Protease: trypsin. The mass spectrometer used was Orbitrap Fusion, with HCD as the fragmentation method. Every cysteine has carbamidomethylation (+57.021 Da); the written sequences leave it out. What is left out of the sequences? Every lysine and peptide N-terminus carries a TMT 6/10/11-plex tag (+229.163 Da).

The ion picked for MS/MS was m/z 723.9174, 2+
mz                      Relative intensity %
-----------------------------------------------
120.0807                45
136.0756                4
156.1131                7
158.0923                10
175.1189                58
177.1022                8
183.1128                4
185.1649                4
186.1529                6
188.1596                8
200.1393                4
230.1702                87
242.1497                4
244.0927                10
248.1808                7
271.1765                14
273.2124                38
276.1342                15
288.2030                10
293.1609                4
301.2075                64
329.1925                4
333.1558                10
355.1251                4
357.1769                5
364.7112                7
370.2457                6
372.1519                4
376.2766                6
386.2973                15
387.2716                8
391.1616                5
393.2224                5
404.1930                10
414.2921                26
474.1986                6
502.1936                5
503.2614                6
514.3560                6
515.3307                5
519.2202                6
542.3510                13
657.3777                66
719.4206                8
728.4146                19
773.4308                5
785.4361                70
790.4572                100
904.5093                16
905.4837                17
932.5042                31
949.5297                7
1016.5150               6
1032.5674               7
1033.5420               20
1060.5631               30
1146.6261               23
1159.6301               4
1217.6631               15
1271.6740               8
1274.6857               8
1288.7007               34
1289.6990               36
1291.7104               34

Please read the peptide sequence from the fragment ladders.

Precursor m/z 723.9174, charge 2+, neutral mass 1445.820 Da.

From a start of water plus a proton (19.018), the y ions read from the C-terminal end:
y1 175.1189: +156.1011 = R
y2 288.2030: +113.0841 = L/I
y3 387.2716: +99.0686 = V
y4 515.3307: +128.0591 = Q
y6 719.4206: +204.0899 = perhaps F + G (order unknown)
y7 790.4572: +71.0366 = A
y8 905.4837: +115.0265 = D
y9 1033.5420: +128.0583 = Q
y10 1146.6261: +113.0841 = L/I
Step from the last y ion to MH+: 300.20 = A with the terminal +229.16

b series, read from the N-terminus, starting from a proton (1.007):
b1 301.2075: +300.2002 = A with the terminal +229.16
b2 414.2921: +113.0846 = L/I
b3 542.3510: +128.0589 = Q
b4 657.3777: +115.0267 = D
b5 728.4146: +71.0369 = A
b6 785.4361: +57.0215 = G
b7 932.5042: +147.0681 = F
b8 1060.5631: +128.0589 = Q
b9 1159.6301: +99.0670 = V
From the final b ion to the whole peptide (MH+ minus water): 269.19 = perhaps L/I + R (order unknown)

The sequence assigned to this spectrum is AIQDAGFQVLR, and its computed mass is 1445.819 Da. Note that the steps do not separate L from I.

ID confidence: very strong
Peak annotations:
790.4572,y_7
230.1702,whole tag
785.4361,b_6
657.3777,b_4
301.2075,b_1
175.1189,y_1
120.0807,Imm-F
273.2124,a_1
932.5042,b_7
1060.5631,b_8
414.2921,b_2
1146.6261,y_10
1033.5420,y_9
728.4146,b_5
905.4837,y_8
904.5093,a_7
386.2973,a_2
276.1342,internal FQ
271.1765,y_2-NH3
542.3510,b_3
404.1930,internal AGFQ
333.1558,internal GFQ
158.0923,y_1-NH3
244.0927,internal QD
288.2030,y_2
719.4206,y_6
387.2716,y_3
1032.5674,a_8
370.2457,y_3-NH3
1016.5150,y_9-NH3
514.3560,a_3
357.1769,internal IQD
391.1616,internal DAGF
515.3307,y_4
773.4308,y_7-NH3
242.1497,internal IQ
1159.6301,b_9
372.1519,internal QDAG